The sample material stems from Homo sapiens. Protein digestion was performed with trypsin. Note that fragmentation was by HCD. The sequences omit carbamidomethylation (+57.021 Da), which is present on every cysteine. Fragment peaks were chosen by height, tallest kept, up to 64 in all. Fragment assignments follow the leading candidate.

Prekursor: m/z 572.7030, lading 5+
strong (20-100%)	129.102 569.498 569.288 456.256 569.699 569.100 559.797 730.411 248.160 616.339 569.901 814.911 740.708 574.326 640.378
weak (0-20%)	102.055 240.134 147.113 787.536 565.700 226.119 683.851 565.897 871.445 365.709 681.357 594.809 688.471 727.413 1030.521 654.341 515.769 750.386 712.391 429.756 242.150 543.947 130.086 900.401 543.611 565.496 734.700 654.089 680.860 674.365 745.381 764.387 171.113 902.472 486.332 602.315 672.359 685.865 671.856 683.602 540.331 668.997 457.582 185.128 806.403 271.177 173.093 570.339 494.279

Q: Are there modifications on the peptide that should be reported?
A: The answer is no.

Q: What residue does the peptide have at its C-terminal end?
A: Lysine, written K.

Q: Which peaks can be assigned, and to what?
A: 147.113 = y1+ +K | 248.160 = y2+ +T | 730.411 = y6+ | 365.709 = y6++ | 429.756 = y7++ +K | 494.279 = y8++ +E | 559.797 = y9++ +M | 616.339 = y10++ +L | 680.860 = y11++ +E | 745.381 = y12++ +E | 668.997 = y16+++ | 740.708 = y18+++ +SK | 764.387 = y19+++ +A | 456.256 = b4+ | 640.378 = b6+ +IA | 727.413 = b7+ +S | 685.865 = b12++ | 457.582 = b12+++ | 750.386 = b13++ +E | 814.911 = b14++ +E | 543.611 = b14+++ | 871.445 = b15++ +L | 129.102 = y1-H2O+ | 130.086 = y1-NH3+ | 671.856 = y11-H2O++ | 806.403 = b14-NH3++ | 569.100 = precursor-H2O^5 | 185.128 = int(IA) | 226.119 = int(PQ) | 102.055 = imm(E) | 543.947 = b14+++ 13C | 672.359 = y11-H2O++ 13C | 681.357 = y11++ 13C

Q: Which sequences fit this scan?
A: VRAEIASKEKEEEELMEKPQKETK
Certainty: 0.99

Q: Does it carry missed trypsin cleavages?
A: The sequence shows 4: after R2, K8, K10 and K21.

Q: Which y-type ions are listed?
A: y1, y2, y6, y7, y8, y9, y10, y11, y12, y16, y18 and y19.

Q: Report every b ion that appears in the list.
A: b4, b6, b7, b12, b13, b14 and b15.